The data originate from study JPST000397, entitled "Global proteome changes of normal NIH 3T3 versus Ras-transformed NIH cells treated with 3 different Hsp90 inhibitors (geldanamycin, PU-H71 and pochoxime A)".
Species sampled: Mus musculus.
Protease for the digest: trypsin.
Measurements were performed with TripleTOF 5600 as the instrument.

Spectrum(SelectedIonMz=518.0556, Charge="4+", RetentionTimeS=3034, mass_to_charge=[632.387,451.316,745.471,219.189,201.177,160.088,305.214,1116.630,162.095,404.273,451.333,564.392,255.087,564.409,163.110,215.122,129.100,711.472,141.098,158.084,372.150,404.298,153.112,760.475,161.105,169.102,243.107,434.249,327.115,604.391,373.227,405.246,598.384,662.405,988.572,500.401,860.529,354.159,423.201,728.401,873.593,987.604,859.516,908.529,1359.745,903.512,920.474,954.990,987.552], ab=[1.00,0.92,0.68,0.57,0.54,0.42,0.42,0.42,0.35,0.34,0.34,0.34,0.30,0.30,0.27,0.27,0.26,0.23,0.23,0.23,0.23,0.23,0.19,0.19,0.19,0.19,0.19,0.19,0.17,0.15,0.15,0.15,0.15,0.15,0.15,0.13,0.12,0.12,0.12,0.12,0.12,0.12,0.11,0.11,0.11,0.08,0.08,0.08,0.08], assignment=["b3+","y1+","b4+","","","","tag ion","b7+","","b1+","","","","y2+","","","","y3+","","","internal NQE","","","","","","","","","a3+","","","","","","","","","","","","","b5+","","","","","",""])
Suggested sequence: (+304.21)-VDLLNQEIEFLK(+304.21), probability 99%
Chemical formula: C81[13C]14H157N21[15N]2O27
Calculated mass: 2068.2030 Da
Precursor error: -4.7 ppm
Bond coverage: 8 of 11
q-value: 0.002
From protein: Keratin, type II cytoskeletal 2 epidermal (KRT2, P35908)
Residues: 303-314
Protein's organism: Homo sapiens
Residues the ladder does not order: D2-L3, Q6-E7, I8-E9